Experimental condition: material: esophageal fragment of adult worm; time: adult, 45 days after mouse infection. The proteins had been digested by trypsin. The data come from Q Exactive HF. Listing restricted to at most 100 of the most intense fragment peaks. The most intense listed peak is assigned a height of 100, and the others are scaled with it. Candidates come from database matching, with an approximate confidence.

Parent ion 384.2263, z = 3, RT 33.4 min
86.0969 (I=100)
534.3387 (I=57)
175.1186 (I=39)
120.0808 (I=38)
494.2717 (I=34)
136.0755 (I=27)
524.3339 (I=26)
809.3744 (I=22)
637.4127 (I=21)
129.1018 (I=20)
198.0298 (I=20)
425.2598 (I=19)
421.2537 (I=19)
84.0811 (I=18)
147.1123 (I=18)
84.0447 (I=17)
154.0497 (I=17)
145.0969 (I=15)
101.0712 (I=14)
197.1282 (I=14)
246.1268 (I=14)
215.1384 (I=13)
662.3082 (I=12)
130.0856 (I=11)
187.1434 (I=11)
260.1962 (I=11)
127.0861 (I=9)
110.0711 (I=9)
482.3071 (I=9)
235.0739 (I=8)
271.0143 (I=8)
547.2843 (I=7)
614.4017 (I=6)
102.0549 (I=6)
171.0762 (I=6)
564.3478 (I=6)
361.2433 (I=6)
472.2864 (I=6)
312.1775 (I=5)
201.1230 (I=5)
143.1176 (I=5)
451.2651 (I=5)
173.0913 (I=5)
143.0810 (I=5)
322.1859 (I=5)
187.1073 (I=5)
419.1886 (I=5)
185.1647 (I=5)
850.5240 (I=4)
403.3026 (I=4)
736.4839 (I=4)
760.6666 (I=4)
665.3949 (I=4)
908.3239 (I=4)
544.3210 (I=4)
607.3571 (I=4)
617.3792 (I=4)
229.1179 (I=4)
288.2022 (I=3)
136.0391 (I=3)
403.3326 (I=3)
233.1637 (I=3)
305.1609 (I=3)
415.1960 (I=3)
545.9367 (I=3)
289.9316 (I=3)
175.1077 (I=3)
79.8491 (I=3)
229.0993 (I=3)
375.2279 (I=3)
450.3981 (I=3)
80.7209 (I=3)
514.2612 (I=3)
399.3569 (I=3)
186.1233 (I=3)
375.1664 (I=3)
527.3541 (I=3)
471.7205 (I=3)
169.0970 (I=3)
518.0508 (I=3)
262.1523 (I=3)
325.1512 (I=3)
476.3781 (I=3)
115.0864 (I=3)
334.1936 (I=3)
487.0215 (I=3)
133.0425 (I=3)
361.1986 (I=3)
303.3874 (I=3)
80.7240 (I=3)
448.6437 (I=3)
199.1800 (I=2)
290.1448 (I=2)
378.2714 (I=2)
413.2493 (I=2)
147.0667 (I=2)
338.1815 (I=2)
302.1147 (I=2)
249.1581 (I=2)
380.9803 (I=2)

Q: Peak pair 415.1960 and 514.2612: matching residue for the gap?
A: Gap of 99.0652 observed, consistent with residue mass 99.0684 for valine (V).

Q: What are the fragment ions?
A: 84.0447 = imm(Q-17); 86.0969 = imm(L/I); 101.0712 = imm(Q); 110.0711 = imm(H); 145.0969 = a2; 173.0913 = b2; 175.1186 = y1; 312.1775 = y2; 415.1960 = b4; 425.2598 = y3; 514.2612 = b5; 524.3339 = y4; 637.4127 = y5; 736.4839 = y6; 850.5240 = y7

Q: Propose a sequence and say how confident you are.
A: TAQNVLVLHR
Conf.: 99%
Likely also present: VELFDKEDR [z=3] - 229.1179 = b2; 290.1448 = y2; 419.1886 = y3; 547.2843 = y4; 662.3082 = y5; 809.3744 = y6